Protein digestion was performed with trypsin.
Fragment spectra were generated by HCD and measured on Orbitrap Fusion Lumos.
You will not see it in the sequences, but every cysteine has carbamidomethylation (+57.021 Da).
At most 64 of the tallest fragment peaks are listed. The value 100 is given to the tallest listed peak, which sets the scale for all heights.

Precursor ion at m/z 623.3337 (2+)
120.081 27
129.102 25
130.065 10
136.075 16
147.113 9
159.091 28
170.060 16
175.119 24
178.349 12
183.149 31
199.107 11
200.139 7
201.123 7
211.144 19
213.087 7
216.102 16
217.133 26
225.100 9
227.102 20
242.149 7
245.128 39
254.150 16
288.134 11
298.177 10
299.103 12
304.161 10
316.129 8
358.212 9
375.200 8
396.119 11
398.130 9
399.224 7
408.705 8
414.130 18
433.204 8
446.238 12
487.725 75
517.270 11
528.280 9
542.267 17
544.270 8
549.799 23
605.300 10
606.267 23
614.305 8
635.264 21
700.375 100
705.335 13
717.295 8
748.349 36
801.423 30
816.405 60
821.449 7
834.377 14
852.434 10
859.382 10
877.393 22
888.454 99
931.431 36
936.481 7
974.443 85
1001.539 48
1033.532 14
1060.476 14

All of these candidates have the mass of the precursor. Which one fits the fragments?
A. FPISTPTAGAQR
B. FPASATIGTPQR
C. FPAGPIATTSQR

A. Matched ions (b and y): 8 for A, 4 for B and 4 for C.

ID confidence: secure, 99%
Peak annotations:
175.12 → y1
700.38 → y7
801.42 → y8
888.45 → y9
1001.54 → y10
549.80 → y11²⁺
245.13 → b2
358.21 → b3
528.28 → b5-H2O
217.13 → a2
298.18 → int(PIS)
399.22 → int(PIST)
120.08 → imm. F
Apparently also in the isolation window: NRDGVYEPDFEKLER (3+), giving y2 304.16, b5 542.27, b6 705.34, y6 821.45, b7 834.38, b8 931.43, y7 936.48, y8 1033.53